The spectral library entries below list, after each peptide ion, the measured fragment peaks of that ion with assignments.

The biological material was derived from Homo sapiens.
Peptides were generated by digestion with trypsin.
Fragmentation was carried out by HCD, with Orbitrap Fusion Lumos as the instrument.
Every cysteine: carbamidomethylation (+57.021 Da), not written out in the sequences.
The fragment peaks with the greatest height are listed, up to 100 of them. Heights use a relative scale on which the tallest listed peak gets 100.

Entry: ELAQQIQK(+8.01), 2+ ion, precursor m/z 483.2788
110.071, 18%
115.087, 23%
116.070, 11%
120.081, 17%
129.066, 14%
129.102, 44%
130.086, 15%
136.076, 50%
137.103, 23%
137.116, 36% <y1-H2O>
143.082, 48%
147.059, 13%
147.113, 24%
155.127, 36% <y1>
157.097, 13%
157.134, 9%
161.092, 34%
169.098, 13%
171.077, 19%
173.128, 24%
175.119, 27%
183.077, 10%
185.093, 14%
185.128, 16%
189.087, 21%
197.129, 55%
200.104, 27%
201.124, 11%
203.066, 9%
203.085, 16%
210.026, 10%
214.119, 40%
215.140, 100% <a2>
225.124, 19% <b2-H2O>
235.145, 41%
240.135, 9%
242.151, 18%
243.135, 15% <b2>
246.182, 13%
248.107, 16%
248.150, 12%
258.093, 12%
263.140, 10%
265.176, 19% <y2-H2O>
266.160, 40% <y2-NH3>
268.167, 11%
276.168, 20%
283.187, 24% <y2>
285.158, 15%
296.162, 15% <b3-H2O>
311.136, 9%
313.188, 16% <internal-LAQ>
328.164, 26% <internal-AQQ>
333.190, 22%
353.184, 9%
354.225, 9%
370.212, 9% <internal-QQI>
396.274, 25% <y3>
405.213, 12%
424.223, 17% <b4-H2O>
432.265, 12%
441.250, 10% <internal-LAQQ>
446.276, 74%
504.284, 11%
506.322, 15% <y4-H2O>
507.307, 23% <y4-NH3>
509.274, 16%
513.217, 10%
524.333, 37% <y4>
527.298, 15%
533.314, 21%
538.349, 14%
545.347, 18%
552.283, 14% <b5-H2O>
564.262, 13%
566.265, 9%
580.363, 11%
591.315, 59%
609.387, 23%
618.339, 11%
620.315, 11%
634.380, 14%
635.367, 40% <y5-NH3>
637.334, 11%
644.350, 10%
652.394, 24% <y5>
661.369, 15%
680.427, 24%
690.386, 65%
695.347, 21%
706.404, 14% <y6-NH3>
708.414, 12%
723.433, 88% <y6>
751.463, 18%
776.401, 33%
782.382, 16%
791.435, 22%
822.507, 10%
845.447, 50%
863.435, 26%
How sure: near certain